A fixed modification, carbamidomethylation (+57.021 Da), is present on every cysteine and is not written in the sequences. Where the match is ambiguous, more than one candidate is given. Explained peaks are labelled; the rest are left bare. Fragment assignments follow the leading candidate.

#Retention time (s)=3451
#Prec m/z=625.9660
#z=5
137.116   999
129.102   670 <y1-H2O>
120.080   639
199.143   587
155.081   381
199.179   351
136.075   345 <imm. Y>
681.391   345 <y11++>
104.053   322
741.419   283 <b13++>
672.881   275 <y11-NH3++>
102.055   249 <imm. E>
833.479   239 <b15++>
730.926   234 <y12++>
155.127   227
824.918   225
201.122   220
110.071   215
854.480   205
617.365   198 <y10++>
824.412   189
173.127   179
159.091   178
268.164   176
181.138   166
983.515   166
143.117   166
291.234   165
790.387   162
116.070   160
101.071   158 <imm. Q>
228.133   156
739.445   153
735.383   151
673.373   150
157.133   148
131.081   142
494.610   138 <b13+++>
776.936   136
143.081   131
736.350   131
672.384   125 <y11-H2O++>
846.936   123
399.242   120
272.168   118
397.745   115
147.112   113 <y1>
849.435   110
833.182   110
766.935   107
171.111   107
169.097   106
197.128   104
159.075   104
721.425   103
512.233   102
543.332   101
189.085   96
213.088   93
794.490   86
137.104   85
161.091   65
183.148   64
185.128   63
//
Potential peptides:
#1 KLKTEKAPKDQVDIAVQELLQLKAQYK (60%)
Neutral mass: 3124.794 Da

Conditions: Organism(s): Homo sapiens. Conditions of this sample: material: cell lysate; method: SILAC, Q Exactive; silac pair: MCF-10A vs MCF-7. The digestion used trypsin. Which fragmentation method? HCD.